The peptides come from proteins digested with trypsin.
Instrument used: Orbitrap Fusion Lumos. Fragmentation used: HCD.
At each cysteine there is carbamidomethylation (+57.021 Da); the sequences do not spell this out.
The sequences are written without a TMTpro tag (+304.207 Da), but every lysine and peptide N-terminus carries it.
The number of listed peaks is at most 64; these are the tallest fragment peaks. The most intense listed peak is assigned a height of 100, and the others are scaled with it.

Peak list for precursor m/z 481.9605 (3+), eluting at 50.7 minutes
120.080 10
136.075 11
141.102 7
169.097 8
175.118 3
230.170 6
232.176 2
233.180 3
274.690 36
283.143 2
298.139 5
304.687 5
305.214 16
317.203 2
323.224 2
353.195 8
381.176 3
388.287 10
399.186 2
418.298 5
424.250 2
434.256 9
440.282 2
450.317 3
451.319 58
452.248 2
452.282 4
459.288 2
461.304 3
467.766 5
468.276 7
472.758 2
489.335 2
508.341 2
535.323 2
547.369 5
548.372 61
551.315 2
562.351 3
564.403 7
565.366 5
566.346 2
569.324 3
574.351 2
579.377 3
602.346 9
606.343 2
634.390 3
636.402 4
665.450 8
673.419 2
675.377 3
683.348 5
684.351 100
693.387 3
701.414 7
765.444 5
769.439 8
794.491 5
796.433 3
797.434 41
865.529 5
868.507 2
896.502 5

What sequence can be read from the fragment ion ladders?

The precursor sits at m/z 481.9605 with charge 3+, so the neutral mass is 1442.860 Da.

b-ion ladder, read starting at the N-terminus, from a single proton (1.007):
b1 468.276: +467.269 = Y with the terminal +304.21
b2 569.324: +101.048 = T
b3 684.351: +115.027 = D
b4 797.434: +113.083 = L/I
b5 896.502: +99.068 = V
From the end of the b ladder to the whole peptide (MH+, less water): 529.35 = a mass that would fit K(+304.21) + P

Result: YTDLV(529.35 Da), incomplete where a mass is shown. L stands for leucine or isoleucine, which have the same mass.

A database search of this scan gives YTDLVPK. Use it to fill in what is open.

529.35: PK(tmtpro), 529.355 by calculation
Total: 1442.863 Da calculated, 1442.860 Da from the precursor.

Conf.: very likely, 95%
Peak annotations: 136.075: Y immonium; 274.690: y2++; 305.214: cleaved tag; 440.282: a1; 451.319: y1; 468.276: b1; 548.372: y2; 551.315: b2-H2O; 569.324: b2; 684.351: b3; 769.439: a4; 797.434: b4; 868.507: a5; 896.502: b5